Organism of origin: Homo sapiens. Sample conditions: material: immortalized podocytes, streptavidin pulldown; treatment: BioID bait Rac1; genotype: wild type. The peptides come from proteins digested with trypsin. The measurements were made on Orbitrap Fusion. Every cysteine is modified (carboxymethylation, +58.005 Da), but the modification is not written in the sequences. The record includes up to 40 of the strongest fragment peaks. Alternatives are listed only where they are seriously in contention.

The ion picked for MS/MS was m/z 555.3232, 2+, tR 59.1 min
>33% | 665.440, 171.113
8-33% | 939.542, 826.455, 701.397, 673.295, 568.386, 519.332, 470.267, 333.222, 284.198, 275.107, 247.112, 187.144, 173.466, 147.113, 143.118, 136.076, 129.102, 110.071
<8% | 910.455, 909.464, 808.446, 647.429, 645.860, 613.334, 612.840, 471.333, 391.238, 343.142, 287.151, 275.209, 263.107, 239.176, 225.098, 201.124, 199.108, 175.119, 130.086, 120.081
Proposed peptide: AVLCPPPVKK, near certain
Modified residues: only the fixed ones
Molecular formula: C51H88N12O13S
Explained intensity: 72%
Bond coverage: 7 of 9
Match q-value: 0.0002
Labelled peaks: 665.440: y6, 171.113: b2, 826.455: y7, 143.118: a2, 129.102: y1-H2O, 333.222: y6(2+), 284.198: b3, 939.542: y8, 247.112: int(LC-CO), 568.386: y5, 470.267: y8(2+), 275.107: int(LC), 147.113: y1, 519.332: int(PPPVK), 471.333: y4, 391.238: int(PPPV), 275.209: y2, 130.086: y1-NH3